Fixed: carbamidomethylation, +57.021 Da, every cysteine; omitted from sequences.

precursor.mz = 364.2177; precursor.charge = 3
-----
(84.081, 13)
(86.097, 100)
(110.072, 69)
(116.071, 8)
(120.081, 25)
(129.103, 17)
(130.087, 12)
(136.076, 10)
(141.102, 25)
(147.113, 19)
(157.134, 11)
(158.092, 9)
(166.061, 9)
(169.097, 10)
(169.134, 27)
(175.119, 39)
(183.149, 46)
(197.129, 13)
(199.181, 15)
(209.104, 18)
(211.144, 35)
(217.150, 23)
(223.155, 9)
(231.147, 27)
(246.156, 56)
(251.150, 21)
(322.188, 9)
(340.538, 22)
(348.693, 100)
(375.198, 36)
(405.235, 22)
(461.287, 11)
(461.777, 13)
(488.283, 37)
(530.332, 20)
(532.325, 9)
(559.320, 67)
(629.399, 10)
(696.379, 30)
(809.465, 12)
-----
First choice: APLLHAIEAR, 0.99
Chemical formula: C49H83N15O13
Mass error: +1.6 ppm
Share of listed intensity explained: 76%
Bonds covered: 9 of 9
Protein match: Neuropeptide-like peptides nlp-40 (nlp-40, Q9N4D8)
Precursor neutral mass: 1089.631 Da
Residues whose order the peaks leave open: none
Fragment annotation:
m/z 86.097: imm. L/I
m/z 110.072: imm. H
m/z 141.102: a2
m/z 158.092: y1-NH3
m/z 169.097: b2
m/z 175.119: y1
m/z 183.149: internal-PL-CO
m/z 209.104: internal-HA
m/z 211.144: internal-PL
m/z 223.155: internal-LH-CO
m/z 246.156: y2
m/z 251.150: internal-LH
m/z 322.188: internal-LHA
m/z 340.538: y9+++
m/z 348.693: y6++
m/z 375.198: y3
m/z 405.235: y7++
m/z 461.287: internal-PLLH
m/z 461.777: y8++
m/z 488.283: y4
m/z 532.325: b5
m/z 559.320: y5
m/z 696.379: y6
m/z 809.465: y7

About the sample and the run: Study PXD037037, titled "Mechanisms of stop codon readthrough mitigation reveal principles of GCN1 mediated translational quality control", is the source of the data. Species in the dataset: Caenorhabditis elegans and Homo sapiens. enzyme=trypsin. Which instrument and fragmentation? Q Exactive HF and HCD.